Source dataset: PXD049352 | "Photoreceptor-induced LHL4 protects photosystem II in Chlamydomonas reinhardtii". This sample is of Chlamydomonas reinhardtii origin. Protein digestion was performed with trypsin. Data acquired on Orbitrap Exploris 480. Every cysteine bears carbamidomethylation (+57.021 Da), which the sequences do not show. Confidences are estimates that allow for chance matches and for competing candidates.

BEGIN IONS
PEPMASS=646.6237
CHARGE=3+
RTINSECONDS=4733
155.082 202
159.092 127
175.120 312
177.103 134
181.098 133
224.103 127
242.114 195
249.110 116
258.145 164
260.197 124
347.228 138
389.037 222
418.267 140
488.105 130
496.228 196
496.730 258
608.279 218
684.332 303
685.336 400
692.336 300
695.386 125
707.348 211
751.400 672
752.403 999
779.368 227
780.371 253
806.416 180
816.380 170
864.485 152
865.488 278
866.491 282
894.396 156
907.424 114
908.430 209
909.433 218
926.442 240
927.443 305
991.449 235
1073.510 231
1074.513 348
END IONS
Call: EHSMIFAMPDSPGEFSR
Estimated confidence: good, 90%
Mods: none; Error: +2.3 ppm; Share of listed intensity explained: 15%; Protein's organism: Chlamydomonas reinhardtii; Order taken from the database: E1-M8, P12-S16
Labelled peaks: 175.120 [y1]; 692.336 [y6]; 991.449 [y9]; 779.368 [y7]; 496.228 [y9++]; 894.396 [y8]
Looks chimeric with: KPGSQGEPGSFLGFEASLK (3+), giving 260.197 [y2]; 347.228 [y3]; 418.267 [y4]; 684.332 [b7]; 751.400 [y7]; 864.485 [y8]